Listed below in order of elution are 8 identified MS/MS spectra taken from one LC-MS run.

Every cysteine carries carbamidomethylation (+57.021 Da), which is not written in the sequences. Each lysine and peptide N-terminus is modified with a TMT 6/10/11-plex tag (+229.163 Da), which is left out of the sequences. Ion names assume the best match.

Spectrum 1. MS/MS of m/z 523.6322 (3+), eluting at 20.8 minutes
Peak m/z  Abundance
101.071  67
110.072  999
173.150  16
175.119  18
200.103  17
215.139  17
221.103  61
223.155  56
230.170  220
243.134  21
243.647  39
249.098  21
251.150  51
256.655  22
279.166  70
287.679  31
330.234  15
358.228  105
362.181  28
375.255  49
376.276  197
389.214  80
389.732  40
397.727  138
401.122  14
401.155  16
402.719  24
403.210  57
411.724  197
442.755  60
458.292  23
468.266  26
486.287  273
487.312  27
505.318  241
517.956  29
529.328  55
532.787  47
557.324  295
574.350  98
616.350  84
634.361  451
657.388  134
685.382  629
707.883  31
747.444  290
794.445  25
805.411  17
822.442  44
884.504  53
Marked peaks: 376.276 y1; 505.318 y2; 634.361 y3; 747.444 y4; 884.504 y5; 442.755 y5++; 358.228 b1; 486.287 b2; 557.324 b3; 685.382 b4; 822.442 b5; 411.724 b5++; 468.266 b6++; 532.787 b7++; 487.312 y2-H2O; 616.350 y3-H2O; 805.411 b5-NH3; 402.719 b5-H2O++; 403.210 b5-NH3++; 330.234 a1; 458.292 a2; 529.328 a3; 657.388 a4; 794.445 a5; 517.956 parent-NH3+++; 200.103 internal QA; 215.139 internal LE-CO; 223.155 internal HL-CO; 243.134 internal LE; 251.150 internal HL; 101.071 immonium Q; 110.072 immonium H; 230.170 whole tag
Assignment: QQAQHLEEK, very strong
PTMs: only the fixed ones; Mass error: +1.5 ppm; Bonds covered: 8 of 8; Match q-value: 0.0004; Measured neutral mass: 1567.875 Da

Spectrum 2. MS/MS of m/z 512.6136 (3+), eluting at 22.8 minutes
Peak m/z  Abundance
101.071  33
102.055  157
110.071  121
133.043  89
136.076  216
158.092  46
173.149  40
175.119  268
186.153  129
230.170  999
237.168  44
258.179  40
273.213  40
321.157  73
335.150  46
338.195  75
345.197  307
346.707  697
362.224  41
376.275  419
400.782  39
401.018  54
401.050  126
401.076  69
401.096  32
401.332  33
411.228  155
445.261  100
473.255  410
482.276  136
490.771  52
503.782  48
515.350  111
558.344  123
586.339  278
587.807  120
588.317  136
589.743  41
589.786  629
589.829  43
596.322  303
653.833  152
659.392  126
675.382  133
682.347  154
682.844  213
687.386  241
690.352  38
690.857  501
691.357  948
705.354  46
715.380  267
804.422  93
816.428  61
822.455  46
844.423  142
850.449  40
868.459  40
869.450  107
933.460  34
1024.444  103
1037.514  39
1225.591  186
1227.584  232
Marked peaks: 376.275 y1; 346.707 y3++; 411.228 y4++; 596.322 y7++; 345.197 b1; 473.255 b2; 586.339 b3; 715.380 b4; 844.423 b5; 515.350 y2-NH3; 258.179 y2-NH3++; 675.382 y3-NH3; 338.195 y3-NH3++; 804.422 y4-NH3; 933.460 y5-NH3; 587.807 y7-NH3++; 445.261 a2; 558.344 a3; 687.386 a4; 816.428 a5; 101.071 immonium Q; 102.055 immonium E; 133.043 immonium C(cam); 230.170 whole tag
Assignment: DQLEECRK, very strong
PTMs: only the fixed ones; Mass error: +0.7 ppm; Bonds covered: 6 of 7; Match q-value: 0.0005; Measured neutral mass: 1534.819 Da

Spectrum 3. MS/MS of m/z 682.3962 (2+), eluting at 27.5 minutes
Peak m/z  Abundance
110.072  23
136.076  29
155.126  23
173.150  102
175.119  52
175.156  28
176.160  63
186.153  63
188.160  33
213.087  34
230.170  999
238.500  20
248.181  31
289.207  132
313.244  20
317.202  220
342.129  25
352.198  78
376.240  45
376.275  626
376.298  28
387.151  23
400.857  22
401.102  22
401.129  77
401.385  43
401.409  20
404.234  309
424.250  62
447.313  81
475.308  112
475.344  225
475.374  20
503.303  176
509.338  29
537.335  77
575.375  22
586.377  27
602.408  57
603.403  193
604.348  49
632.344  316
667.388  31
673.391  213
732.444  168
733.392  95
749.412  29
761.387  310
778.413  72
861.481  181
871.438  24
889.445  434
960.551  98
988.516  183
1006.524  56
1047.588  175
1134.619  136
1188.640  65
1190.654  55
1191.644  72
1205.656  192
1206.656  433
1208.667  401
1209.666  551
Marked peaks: 376.275 y1; 475.344 y2; 603.403 y3; 732.444 y4; 861.481 y5; 960.551 y6; 1047.588 y7; 317.202 b1; 404.234 b2; 503.303 b3; 632.344 b4; 761.387 b5; 889.445 b6; 988.516 b7; 586.377 y3-NH3; 871.438 b6-H2O; 289.207 a1; 376.240 a2; 475.308 a3; 604.348 a4; 733.392 a5; 673.391 parent-H2O++; 387.151 internal EEQ; 230.170 whole tag
Assignment: SSVEEQVK, very strong
PTMs: only the fixed ones; Mass error: +1.3 ppm; Bonds covered: 7 of 7; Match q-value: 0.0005; Measured neutral mass: 1362.778 Da

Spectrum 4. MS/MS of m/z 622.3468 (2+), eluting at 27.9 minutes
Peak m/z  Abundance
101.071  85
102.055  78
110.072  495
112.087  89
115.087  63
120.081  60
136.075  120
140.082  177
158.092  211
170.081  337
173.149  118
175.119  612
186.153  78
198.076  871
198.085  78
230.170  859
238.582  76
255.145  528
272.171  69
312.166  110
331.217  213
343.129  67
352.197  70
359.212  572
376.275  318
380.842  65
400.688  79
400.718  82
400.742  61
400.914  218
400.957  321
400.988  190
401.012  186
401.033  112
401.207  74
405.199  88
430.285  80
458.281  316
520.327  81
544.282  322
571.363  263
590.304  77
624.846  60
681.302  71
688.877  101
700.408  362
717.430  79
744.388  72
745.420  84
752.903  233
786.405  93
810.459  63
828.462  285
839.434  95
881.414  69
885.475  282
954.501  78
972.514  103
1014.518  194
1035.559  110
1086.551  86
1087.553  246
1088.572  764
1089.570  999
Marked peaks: 175.119 y1; 272.171 y2; 544.282 y5; 786.405 y7; 885.475 y8; 359.212 b1; 458.281 b2; 571.363 b3; 700.408 b4; 828.462 b5; 972.514 b7; 158.092 y1-NH3; 255.145 y2-NH3; 312.166 y3-NH3; 810.459 b5-H2O; 954.501 b7-H2O; 331.217 a1; 430.285 a2; 101.071 immonium Q; 102.055 immonium E; 112.087 immonium R-NH3; 230.170 whole tag
Assignment: EVLEQSGPR, very strong
PTMs: only the fixed ones; Mass error: +1.6 ppm; Bonds covered: 7 of 8; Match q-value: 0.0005; Measured neutral mass: 1242.679 Da

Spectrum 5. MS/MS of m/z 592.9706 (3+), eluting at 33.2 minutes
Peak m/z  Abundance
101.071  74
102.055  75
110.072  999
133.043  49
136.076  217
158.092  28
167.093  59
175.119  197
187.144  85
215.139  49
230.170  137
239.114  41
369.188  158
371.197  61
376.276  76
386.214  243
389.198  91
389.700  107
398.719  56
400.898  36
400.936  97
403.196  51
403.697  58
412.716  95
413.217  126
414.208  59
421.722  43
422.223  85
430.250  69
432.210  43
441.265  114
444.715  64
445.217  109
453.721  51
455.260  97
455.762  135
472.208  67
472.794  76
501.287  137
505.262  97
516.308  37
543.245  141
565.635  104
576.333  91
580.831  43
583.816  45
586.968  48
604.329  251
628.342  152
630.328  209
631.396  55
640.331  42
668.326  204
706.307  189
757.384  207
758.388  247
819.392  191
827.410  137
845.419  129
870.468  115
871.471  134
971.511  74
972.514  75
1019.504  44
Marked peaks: 175.119 y1; 472.208 y3; 543.245 y4; 706.307 y5; 819.392 y6; 1019.504 y8; 430.250 b2; 501.287 b3; 630.328 b4; 758.388 b5; 845.419 b6; 158.092 y1-NH3; 827.410 b6-H2O; 586.968 parent-H2O+++; 101.071 immonium Q; 102.055 immonium E; 110.072 immonium H; 133.043 immonium C(cam); 136.076 immonium Y; 230.170 whole tag
Assignment: AEAEQSILYAHCR, very strong
PTMs: only the fixed ones; Mass error: +4.1 ppm; Bonds covered: 10 of 12; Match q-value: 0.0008; Measured neutral mass: 1775.890 Da

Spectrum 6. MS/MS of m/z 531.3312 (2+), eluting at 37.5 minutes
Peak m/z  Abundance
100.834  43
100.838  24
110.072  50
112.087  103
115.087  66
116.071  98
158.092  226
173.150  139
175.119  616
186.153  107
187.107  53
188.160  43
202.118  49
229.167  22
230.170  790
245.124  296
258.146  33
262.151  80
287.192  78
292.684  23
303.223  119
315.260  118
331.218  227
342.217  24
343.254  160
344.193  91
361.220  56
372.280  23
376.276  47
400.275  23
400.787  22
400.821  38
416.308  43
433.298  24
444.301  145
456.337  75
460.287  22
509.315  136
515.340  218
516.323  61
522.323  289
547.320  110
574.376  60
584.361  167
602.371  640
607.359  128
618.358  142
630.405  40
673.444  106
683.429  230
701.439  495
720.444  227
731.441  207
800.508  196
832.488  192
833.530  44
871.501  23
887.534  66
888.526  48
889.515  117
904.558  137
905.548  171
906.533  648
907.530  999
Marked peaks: 175.119 y1; 262.151 y2; 361.220 y3; 460.287 y4; 547.320 y5; 618.358 y6; 731.441 y7; 331.218 b1; 444.301 b2; 515.340 b3; 602.371 b4; 701.439 b5; 800.508 b6; 887.534 b7; 158.092 y1-NH3; 245.124 y2-NH3; 344.193 y3-NH3; 584.361 b4-H2O; 683.429 b5-H2O; 303.223 a1; 416.308 a2; 574.376 a4; 673.444 a5; 522.323 parent-H2O++; 187.107 internal SV; 258.146 internal ASV; 112.087 immonium R-NH3; 230.170 whole tag
Assignment: TLASVVSR, very strong
PTMs: only the fixed ones; Mass error: +3.3 ppm; Bonds covered: 7 of 7; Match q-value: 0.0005; Measured neutral mass: 1060.648 Da

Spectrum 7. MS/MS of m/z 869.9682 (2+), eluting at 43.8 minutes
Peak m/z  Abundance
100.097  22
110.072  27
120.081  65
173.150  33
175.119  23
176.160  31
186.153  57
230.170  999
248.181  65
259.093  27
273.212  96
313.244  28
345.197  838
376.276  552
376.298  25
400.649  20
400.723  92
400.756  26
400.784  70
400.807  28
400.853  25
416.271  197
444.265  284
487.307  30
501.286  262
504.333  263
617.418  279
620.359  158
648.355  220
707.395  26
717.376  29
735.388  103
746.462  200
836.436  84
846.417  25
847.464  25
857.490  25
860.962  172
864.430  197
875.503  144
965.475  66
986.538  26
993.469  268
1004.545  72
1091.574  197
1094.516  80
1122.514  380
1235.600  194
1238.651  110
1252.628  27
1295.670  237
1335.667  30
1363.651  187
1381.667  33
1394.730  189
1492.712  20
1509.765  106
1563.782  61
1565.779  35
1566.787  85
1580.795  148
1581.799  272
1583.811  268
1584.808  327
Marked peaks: 376.276 y1; 504.333 y2; 617.418 y3; 746.462 y4; 875.503 y5; 1004.545 y6; 1091.574 y7; 1238.651 y8; 1295.670 y9; 1394.730 y10; 345.197 b1; 444.265 b2; 501.286 b3; 648.355 b4; 735.388 b5; 864.430 b6; 993.469 b7; 1122.514 b8; 1235.600 b9; 1363.651 b10; 487.307 y2-NH3; 857.490 y5-H2O; 986.538 y6-H2O; 717.376 b5-H2O; 846.417 b6-H2O; 416.271 a2; 620.359 a4; 707.395 a5; 836.436 a6; 965.475 a7; 1094.516 a8; 1335.667 a10; 860.962 parent-H2O++; 259.093 internal EE; 120.081 immonium F; 230.170 whole tag
Assignment: DVGFSEEELQK, very strong
PTMs: only the fixed ones; Mass error: +1.6 ppm; Bonds covered: 10 of 10; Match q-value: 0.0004; Measured neutral mass: 1737.922 Da

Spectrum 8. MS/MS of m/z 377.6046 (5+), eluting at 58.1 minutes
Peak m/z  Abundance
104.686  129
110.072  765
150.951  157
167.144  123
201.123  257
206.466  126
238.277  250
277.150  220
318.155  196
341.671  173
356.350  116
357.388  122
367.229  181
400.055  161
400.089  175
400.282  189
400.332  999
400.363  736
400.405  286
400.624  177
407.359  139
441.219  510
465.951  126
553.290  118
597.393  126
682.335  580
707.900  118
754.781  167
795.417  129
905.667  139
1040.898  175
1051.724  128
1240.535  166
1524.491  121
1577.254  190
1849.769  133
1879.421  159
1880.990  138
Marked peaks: 441.219 y3; 318.155 y5++; 367.229 b1; 553.290 b3; 277.150 b3++; 682.335 b4; 341.671 b4++; 795.417 b5; 110.072 immonium H
Assignment: HADEILLDLGHHER, strong
PTMs: only the fixed ones; Mass error: +0.7 ppm; Bonds covered: 6 of 13; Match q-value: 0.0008; Measured neutral mass: 1882.987 Da

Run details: This sample is of Rattus norvegicus origin. Enzymatic digestion was performed using trypsin. Recorded with HCD fragmentation (instrument: Q Exactive).